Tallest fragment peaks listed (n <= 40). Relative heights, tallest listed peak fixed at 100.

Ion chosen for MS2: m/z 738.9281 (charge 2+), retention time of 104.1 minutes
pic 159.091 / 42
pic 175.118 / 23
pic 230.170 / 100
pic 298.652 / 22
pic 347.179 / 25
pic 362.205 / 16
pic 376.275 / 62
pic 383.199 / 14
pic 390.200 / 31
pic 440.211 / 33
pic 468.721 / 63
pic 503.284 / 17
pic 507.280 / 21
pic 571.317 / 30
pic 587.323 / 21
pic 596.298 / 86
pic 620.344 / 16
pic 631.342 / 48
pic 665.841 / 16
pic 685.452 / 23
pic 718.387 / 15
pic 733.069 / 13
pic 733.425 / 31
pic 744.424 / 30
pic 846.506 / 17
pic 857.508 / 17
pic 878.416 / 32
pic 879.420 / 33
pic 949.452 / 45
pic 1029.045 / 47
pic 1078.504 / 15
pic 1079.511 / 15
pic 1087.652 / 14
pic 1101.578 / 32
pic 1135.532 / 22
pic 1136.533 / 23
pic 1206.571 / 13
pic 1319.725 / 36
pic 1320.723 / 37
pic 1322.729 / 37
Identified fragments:
  376.275 y1 +K[TMT6plex]
  620.344 y3 +ED
  733.425 y4 +L
  846.506 y5 +L
  1087.652 y7 +LQ
  390.200 b1 +[TMT6plex]-C[Carbamidomethyl]
  503.284 b2 +L
  631.342 b3 +Q
  744.424 b4 +L
  857.508 b5 +L
  1101.578 b7 +ED
  362.205 a1
  230.170 tag ion
Peptide matches:
* [TMT6plex]-C[Carbamidomethyl]LQLLEDK[TMT6plex]	99%
PTMs: a TMT 6/10/11-plex tag on the N-terminus, carbamidomethylation on C1 and a TMT 6/10/11-plex tag on K8
Formula: C59[13C]8H115N13[15N]2O19S
Theoretical neutral mass: 1475.8423 Da
Intensity explained: 35%
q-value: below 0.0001
Neutral mass: 1475.842 Da

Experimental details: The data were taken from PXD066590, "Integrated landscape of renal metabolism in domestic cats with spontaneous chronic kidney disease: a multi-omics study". The sample was prepared from Felis catus. Sample details: material: kidney medulla. The enzyme used for digestion was trypsin. Data acquired on Orbitrap Fusion Lumos.